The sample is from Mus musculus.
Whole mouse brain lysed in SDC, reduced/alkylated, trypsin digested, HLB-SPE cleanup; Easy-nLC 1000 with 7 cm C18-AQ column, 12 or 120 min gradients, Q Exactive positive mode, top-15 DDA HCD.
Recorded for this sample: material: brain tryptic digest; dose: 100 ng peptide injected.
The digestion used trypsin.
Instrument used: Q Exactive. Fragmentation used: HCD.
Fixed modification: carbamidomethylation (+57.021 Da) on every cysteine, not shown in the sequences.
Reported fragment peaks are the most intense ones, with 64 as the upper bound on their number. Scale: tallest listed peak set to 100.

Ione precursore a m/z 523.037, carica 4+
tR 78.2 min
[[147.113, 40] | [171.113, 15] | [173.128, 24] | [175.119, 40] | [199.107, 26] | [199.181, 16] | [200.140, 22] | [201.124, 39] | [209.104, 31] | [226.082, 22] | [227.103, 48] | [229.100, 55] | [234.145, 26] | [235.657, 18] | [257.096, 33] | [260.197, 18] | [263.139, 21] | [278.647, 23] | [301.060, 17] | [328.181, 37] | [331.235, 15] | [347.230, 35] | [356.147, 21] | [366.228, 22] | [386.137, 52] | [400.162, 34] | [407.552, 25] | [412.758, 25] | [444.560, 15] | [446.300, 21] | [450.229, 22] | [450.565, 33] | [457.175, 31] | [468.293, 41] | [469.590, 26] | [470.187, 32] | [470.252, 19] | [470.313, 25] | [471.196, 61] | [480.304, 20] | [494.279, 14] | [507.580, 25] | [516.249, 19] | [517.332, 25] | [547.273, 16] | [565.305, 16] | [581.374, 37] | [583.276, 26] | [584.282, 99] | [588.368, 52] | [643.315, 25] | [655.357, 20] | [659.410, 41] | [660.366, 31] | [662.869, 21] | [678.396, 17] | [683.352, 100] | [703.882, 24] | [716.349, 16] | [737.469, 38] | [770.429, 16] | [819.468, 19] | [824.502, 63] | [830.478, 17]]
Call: FDHALVPEENISGVIHALK
Estimated confidence: very strong
Other candidates: none in contention
Intensity explained: 37% | Backbone bonds with an ion: 12 of 18 | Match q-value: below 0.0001 | Protein: Cytosolic arginine sensor for mTORC1 subunit 2 (Castor2, Q8CAB8) | Observed mass: 2088.119 Da
Fragment matches: y1 147.113, y2 260.197, y3 331.235, int. PEE 356.147, b3 400.162, y8(2+) 412.758, y4 468.293, y13(3+) 469.590, int. PEEN 470.187, b4 471.196, y5 581.374, int. PEENI 583.276, b5 584.282, y12(2+) 655.357, b6 683.352, y13(2+) 703.882, y7 737.469, y8 824.502